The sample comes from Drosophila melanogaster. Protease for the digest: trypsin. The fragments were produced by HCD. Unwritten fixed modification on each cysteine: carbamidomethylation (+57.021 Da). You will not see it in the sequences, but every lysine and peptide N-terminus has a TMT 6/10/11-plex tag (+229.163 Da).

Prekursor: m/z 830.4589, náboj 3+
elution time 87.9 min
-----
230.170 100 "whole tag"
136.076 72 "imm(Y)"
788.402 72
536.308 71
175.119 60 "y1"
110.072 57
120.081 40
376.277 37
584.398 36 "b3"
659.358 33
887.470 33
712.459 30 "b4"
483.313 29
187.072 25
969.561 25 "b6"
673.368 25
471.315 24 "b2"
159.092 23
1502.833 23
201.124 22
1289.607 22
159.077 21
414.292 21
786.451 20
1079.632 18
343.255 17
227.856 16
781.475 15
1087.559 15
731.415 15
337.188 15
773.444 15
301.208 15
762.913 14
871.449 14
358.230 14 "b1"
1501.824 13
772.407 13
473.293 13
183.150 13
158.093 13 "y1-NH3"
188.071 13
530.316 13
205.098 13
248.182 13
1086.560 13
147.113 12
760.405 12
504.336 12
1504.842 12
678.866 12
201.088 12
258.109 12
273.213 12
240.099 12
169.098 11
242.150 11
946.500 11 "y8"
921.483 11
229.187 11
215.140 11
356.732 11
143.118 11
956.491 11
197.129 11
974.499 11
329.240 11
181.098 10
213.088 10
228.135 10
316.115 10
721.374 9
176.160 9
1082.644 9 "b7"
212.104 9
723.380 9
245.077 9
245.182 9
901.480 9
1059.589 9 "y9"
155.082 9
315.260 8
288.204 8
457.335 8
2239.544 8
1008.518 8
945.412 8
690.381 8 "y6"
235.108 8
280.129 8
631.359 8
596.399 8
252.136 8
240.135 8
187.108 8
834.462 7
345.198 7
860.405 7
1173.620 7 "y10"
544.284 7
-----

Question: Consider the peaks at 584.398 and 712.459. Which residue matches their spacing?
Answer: That is a gap of 128.061, so it matches glutamine (Q) (residue mass 128.059).

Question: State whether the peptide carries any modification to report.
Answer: The answer is no.

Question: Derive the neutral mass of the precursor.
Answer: The expression (m/z − 1.00728) × 3 evaluates to 2488.355 Da.

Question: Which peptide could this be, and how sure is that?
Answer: QLLQQEIAYNIQQTEALTR
Conf.: 0.99

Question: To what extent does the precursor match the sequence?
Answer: From the calculated m/z, 830.4569, an error of +2.4 ppm follows.